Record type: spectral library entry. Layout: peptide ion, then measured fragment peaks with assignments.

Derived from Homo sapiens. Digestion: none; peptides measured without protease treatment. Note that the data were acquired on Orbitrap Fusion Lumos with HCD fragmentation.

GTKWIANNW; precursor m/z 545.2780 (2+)
productMz = 129.102 | h = 10000; productMz = 159.092 | h = 9941 | ann = imm. W
productMz = 120.081 | h = 9302; productMz = 188.071 | h = 6309
productMz = 233.165 | h = 5425; productMz = 136.076 | h = 5215
productMz = 173.128 | h = 4895; productMz = 201.123 | h = 4543
productMz = 205.097 | h = 4038 | ann = y1; productMz = 829.344 | h = 3215
productMz = 882.480 | h = 3206; productMz = 584.316 | h = 3159
productMz = 209.092 | h = 2922; productMz = 586.334 | h = 2888 | ann = b5
productMz = 110.071 | h = 2693; productMz = 228.134 | h = 2620
productMz = 243.134 | h = 2374; productMz = 232.129 | h = 2289
productMz = 886.441 | h = 2263; productMz = 643.266 | h = 2148
productMz = 885.456 | h = 2073 | ann = b8; productMz = 266.113 | h = 1987
productMz = 130.065 | h = 1973; productMz = 825.464 | h = 1970
productMz = 192.066 | h = 1907; productMz = 217.118 | h = 1848
productMz = 678.393 | h = 1792; productMz = 173.092 | h = 1779
productMz = 794.455 | h = 1755; productMz = 229.118 | h = 1753
productMz = 399.237 | h = 1732; productMz = 319.140 | h = 1731 | ann = y2
productMz = 568.323 | h = 1648 | ann = b5-H2O; productMz = 900.495 | h = 1624
productMz = 514.227 | h = 1580; productMz = 473.250 | h = 1562 | ann = b4
productMz = 302.114 | h = 1553 | ann = y2-NH3; productMz = 199.180 | h = 1549
productMz = 216.098 | h = 1548; productMz = 166.086 | h = 1467
productMz = 292.129 | h = 1451; productMz = 261.160 | h = 1442
productMz = 413.235 | h = 1407; productMz = 178.220 | h = 1360
productMz = 730.338 | h = 1342; productMz = 209.103 | h = 1333
productMz = 187.108 | h = 1298; productMz = 132.102 | h = 1288
productMz = 471.219 | h = 1270; productMz = 826.430 | h = 1260
productMz = 536.781 | h = 1183; productMz = 628.292 | h = 1157
productMz = 215.102 | h = 1154; productMz = 251.150 | h = 1153
productMz = 143.118 | h = 1149; productMz = 227.114 | h = 1143
productMz = 470.169 | h = 1130; productMz = 429.234 | h = 1125
productMz = 732.438 | h = 1107; productMz = 914.443 | h = 1060 | ann = y7-NH3
productMz = 864.468 | h = 1058; productMz = 272.176 | h = 1057
productMz = 146.060 | h = 1043; productMz = 416.156 | h = 1033 | ann = y3-NH3
Probability: 99%

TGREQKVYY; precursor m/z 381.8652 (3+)
productMz = 136.076 | h = 10000 | ann = imm. Y; productMz = 417.235 | h = 3030
productMz = 182.081 | h = 2888 | ann = y1; productMz = 165.055 | h = 2668
productMz = 129.102 | h = 2646; productMz = 599.326 | h = 1842
productMz = 698.397 | h = 1494; productMz = 670.401 | h = 1426
productMz = 391.220 | h = 1423 | ann = b7-H2O++; productMz = 345.144 | h = 1218 | ann = y2
productMz = 589.306 | h = 1203; productMz = 340.695 | h = 1160
productMz = 349.701 | h = 1008; productMz = 132.102 | h = 978
productMz = 700.374 | h = 936 | ann = b6; productMz = 110.071 | h = 913
productMz = 335.704 | h = 809; productMz = 521.770 | h = 792 | ann = y8++
productMz = 488.258 | h = 770; productMz = 120.081 | h = 749
productMz = 431.233 | h = 743; productMz = 467.760 | h = 702
productMz = 572.275 | h = 693 | ann = b5; productMz = 243.134 | h = 657
productMz = 456.769 | h = 651; productMz = 400.225 | h = 627 | ann = b7++
productMz = 513.310 | h = 606; productMz = 680.386 | h = 577
productMz = 147.044 | h = 569; productMz = 682.364 | h = 520 | ann = b6-H2O
productMz = 471.231 | h = 500 | ann = internal GREQ; productMz = 119.049 | h = 496
productMz = 235.145 | h = 488; productMz = 247.145 | h = 487
productMz = 201.123 | h = 458; productMz = 392.245 | h = 455
productMz = 522.315 | h = 450; productMz = 408.723 | h = 444
productMz = 315.178 | h = 432 | ann = b3; productMz = 498.769 | h = 432
productMz = 202.123 | h = 431; productMz = 554.268 | h = 419 | ann = b5-H2O
productMz = 423.218 | h = 401; productMz = 197.129 | h = 391
productMz = 459.249 | h = 385; productMz = 386.229 | h = 379
productMz = 123.044 | h = 378; productMz = 582.299 | h = 364
productMz = 571.296 | h = 359; productMz = 432.223 | h = 355
productMz = 377.223 | h = 351; productMz = 377.718 | h = 338
productMz = 282.648 | h = 334; productMz = 378.249 | h = 328
productMz = 483.297 | h = 327; productMz = 433.765 | h = 324
productMz = 912.524 | h = 318; productMz = 506.301 | h = 316
productMz = 359.189 | h = 315; productMz = 442.770 | h = 311
productMz = 799.440 | h = 307 | ann = b7; productMz = 492.298 | h = 302
productMz = 783.489 | h = 301; productMz = 409.711 | h = 296
Probability: 98%

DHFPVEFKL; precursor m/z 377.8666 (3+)
productMz = 129.102 | h = 10000; productMz = 400.162 | h = 9663 | ann = b3
productMz = 410.183 | h = 6211; productMz = 253.093 | h = 5259 | ann = b2
productMz = 260.197 | h = 3215 | ann = y2; productMz = 295.119 | h = 2031
productMz = 518.298 | h = 1705 | ann = y4-H2O; productMz = 382.151 | h = 1644 | ann = b3-H2O
productMz = 313.130 | h = 1522; productMz = 276.171 | h = 1439 | ann = internal FK
productMz = 497.215 | h = 1233 | ann = b4; productMz = 407.266 | h = 1046 | ann = y3
productMz = 120.081 | h = 947 | ann = imm. F; productMz = 249.124 | h = 886
productMz = 536.308 | h = 873 | ann = y4; productMz = 243.171 | h = 739 | ann = y2-NH3
productMz = 480.188 | h = 731; productMz = 231.113 | h = 693
productMz = 405.214 | h = 654 | ann = internal EFK; productMz = 284.648 | h = 550
productMz = 267.124 | h = 512; productMz = 166.061 | h = 484
productMz = 147.113 | h = 448; productMz = 436.198 | h = 406
productMz = 225.099 | h = 405 | ann = a2; productMz = 110.072 | h = 403 | ann = imm. H
productMz = 235.114 | h = 402; productMz = 596.284 | h = 401 | ann = b5
productMz = 235.083 | h = 377 | ann = b2-H2O; productMz = 202.108 | h = 352
productMz = 321.135 | h = 331; productMz = 284.517 | h = 320
productMz = 284.684 | h = 316; productMz = 500.287 | h = 309
productMz = 114.092 | h = 298 | ann = y1-H2O; productMz = 236.067 | h = 297
productMz = 387.203 | h = 291 | ann = internal EFK-H2O; productMz = 285.134 | h = 276 | ann = internal HF
productMz = 294.181 | h = 268; productMz = 231.149 | h = 249
productMz = 227.176 | h = 246; productMz = 123.117 | h = 227
productMz = 469.222 | h = 188 | ann = a4; productMz = 143.094 | h = 168
productMz = 354.157 | h = 161; productMz = 365.124 | h = 160
productMz = 350.145 | h = 154; productMz = 169.133 | h = 148
productMz = 229.118 | h = 148 | ann = internal VE; productMz = 351.221 | h = 145
productMz = 130.087 | h = 140; productMz = 568.290 | h = 140 | ann = a5
productMz = 391.208 | h = 135; productMz = 321.170 | h = 135
productMz = 208.003 | h = 129; productMz = 259.107 | h = 128
productMz = 263.139 | h = 125; productMz = 372.167 | h = 122 | ann = a3
productMz = 384.735 | h = 119; productMz = 132.102 | h = 118 | ann = y1
productMz = 218.056 | h = 118; productMz = 423.224 | h = 117
productMz = 193.139 | h = 117; productMz = 237.099 | h = 116
Probability: 99%